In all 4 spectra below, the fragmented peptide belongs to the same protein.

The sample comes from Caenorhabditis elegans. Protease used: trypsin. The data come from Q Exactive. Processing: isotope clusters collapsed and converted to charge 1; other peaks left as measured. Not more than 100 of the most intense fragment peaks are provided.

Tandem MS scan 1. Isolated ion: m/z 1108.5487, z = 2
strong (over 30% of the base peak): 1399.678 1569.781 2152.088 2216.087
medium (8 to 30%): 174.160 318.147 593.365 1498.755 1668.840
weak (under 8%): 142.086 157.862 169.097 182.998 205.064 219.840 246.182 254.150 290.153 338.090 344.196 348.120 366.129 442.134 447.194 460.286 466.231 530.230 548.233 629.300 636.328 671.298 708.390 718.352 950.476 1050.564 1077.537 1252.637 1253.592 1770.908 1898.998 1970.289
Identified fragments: 205.06: b2; 246.18: y2; 254.15: b3-CH4SO; 290.15: a3; 318.15: b3; 447.19: b4; 530.23: b5-H2O; 548.23: b5; 593.37: y5; 629.30: b6-H2O; 708.39: y6; 718.35: b7; 1050.56: y9; 1252.64: y11; 1399.68: y12; 1498.76: y13; 1569.78: y14; 1668.84: y15; 2216.09: precursor
Sequence: M(ox)GIETVAVFSDADRN(deam)SLFVK (confidence 0.85); else M(ox)GIETVAVFSDADR(cit)NSLFVK (confidence 0.10)

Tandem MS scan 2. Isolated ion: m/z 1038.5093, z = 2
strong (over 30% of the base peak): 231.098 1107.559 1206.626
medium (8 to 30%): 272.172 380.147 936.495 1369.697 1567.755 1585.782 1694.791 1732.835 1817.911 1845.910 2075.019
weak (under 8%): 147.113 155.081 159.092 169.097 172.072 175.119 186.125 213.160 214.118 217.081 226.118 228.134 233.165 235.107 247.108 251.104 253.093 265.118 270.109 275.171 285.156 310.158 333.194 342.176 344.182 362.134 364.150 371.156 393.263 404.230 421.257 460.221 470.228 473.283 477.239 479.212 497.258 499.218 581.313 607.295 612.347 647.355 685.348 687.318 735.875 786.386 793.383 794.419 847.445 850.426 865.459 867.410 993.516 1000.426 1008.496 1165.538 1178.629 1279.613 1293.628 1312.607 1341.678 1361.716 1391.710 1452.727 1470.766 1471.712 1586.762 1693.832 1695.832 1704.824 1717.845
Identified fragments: 172.07: int. GN; 186.13: int. NV-CO; 213.16: b2; 214.12: int. NV; 217.08: int. TD; 231.10: y2; 247.11: int. YT-H2O; 265.12: int. YT; 342.18: int. AGNV; 344.18: y3; 362.13: int. YTD-H2O; 364.15: int. TDF; 380.15: int. YTD; 393.26: a4; 421.26: b4; 479.21: int. VYTD; 497.26: b10^2; 647.36: b6; 685.35: b13^2; 735.88: b14^2; 793.38: b15^2; 794.42: b7; 847.45: b8-H2O; 865.46: b8; 936.50: b9; 993.52: b10; 1107.56: b11; 1178.63: a12; 1206.63: b12; 1369.70: b13; 1452.73: b14-H2O; 1567.76: b15-H2O; 1585.78: b15; 1732.84: b16; 1845.91: b17
Sequence: VLAHPEFAAGNVYTDFIPD (confidence 0.99)

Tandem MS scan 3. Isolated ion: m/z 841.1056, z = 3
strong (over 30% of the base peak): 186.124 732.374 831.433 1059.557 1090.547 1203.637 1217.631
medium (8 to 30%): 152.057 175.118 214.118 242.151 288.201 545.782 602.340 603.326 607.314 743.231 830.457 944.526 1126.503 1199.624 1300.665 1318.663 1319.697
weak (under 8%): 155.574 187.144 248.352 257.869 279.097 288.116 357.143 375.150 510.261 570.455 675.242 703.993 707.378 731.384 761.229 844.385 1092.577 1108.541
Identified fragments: 175.12: y1; 242.15: b2; 288.20: y2; 375.15: int. TGTD; 510.26: b9^2; 545.78: b10^2; 603.33: y4; 607.31: b5; 707.38: y12-H2O^2; 732.37: y5; 831.43: y6; 944.53: y7; 1059.56: y8; 1090.55: b10; 1108.54: b20-H2O^2; 1199.62: y10-H2O; 1203.64: b11; 1217.63: y10; 1300.67: y11-H2O; 1318.66: y11
Sequence: LQVEHPVSEAITGTDLVEWQ(deam)LR (confidence 0.95)

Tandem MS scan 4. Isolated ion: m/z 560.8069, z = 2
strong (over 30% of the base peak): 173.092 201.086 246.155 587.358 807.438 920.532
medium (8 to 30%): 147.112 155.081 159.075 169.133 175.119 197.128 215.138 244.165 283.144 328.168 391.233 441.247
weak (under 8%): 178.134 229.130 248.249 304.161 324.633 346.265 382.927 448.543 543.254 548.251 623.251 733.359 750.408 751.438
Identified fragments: 147.11: y1; 169.13: int. PV-CO; 173.09: a2; 197.13: int. PV; 201.09: b2; 328.17: int. PVM; 391.23: y3; 587.36: y5; 750.41: y6; 807.44: y7; 920.53: y8
Sequence: AEIGYPVMLK (confidence 0.99)

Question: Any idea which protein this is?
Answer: Methylcrotonoyl-CoA carboxylase subunit alpha, mitochondrial (mccc-1, O45430).

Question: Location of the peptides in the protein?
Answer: MGIETVAVFSDADRNSLFVK (41-60), AEIGYPVMLK (166-175), LQVEHPVSEAITGTDLVEWQLR (310-331), VLAHPEFAAGNVYTDFIPD (441-459).

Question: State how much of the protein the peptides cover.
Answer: 11% coverage, from 71 of 671 residues.